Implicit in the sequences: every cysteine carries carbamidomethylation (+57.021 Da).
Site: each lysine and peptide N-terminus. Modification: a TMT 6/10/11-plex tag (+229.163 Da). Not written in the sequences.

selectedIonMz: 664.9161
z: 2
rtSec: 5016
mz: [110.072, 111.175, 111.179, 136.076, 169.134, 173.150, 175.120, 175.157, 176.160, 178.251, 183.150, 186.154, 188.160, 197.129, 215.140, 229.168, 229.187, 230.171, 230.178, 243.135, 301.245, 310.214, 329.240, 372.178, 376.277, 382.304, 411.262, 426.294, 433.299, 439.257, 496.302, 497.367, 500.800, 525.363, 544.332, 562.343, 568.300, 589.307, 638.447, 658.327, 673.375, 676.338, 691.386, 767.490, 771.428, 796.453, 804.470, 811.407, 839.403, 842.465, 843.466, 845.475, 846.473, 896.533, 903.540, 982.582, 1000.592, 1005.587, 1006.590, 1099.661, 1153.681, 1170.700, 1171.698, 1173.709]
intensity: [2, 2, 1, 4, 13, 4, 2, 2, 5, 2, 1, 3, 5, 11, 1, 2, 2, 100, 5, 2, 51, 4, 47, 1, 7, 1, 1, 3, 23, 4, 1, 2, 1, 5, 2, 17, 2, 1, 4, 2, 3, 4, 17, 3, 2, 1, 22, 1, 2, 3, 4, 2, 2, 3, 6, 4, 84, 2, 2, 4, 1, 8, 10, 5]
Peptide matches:
  VPVLEEGK [99%]
Formula: C55[13C]8H107N11[15N]2O17
Monoisotopic mass: 1327.8117 Da
Bonds covered: 7 of 7
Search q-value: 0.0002
Taxon: Desulfitobacterium hafniense
Interpreted peaks:
y1: 376.277
y2: 433.299
y3: 562.343
y4: 691.386
y5: 804.470
y6: 903.540
y7: 1000.592
y7²⁺: 500.800
b1: 329.240
b2: 426.294
b3: 525.363
b4: 638.447
b5: 767.490
b6: 896.533
y3-H2O: 544.332
y4-H2O: 673.375
y7-H2O: 982.582
a1: 301.245
a3: 497.367
internal PV-CO: 169.134
internal PV: 197.129
internal LE-CO: 215.140
internal LE: 243.135
internal PVL: 310.214
internal LEE: 372.178
internal PVLE: 439.257
internal PVLEE: 568.300
cleaved tag: 230.171

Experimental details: The sample analysed here came from Desulfitobacterium hafniense DCB-2. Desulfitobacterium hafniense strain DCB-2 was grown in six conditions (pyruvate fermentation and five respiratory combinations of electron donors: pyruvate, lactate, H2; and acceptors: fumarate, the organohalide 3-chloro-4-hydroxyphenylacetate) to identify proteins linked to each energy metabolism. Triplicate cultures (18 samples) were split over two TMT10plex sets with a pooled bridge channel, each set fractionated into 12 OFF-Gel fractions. The sample: strain: DCB-2; material: cells; extract: OFF-Gel peptide fraction; fraction: 02. The proteins were cleaved with trypsin. The mass spectrometer used was Orbitrap Fusion Lumos, with HCD as the fragmentation method.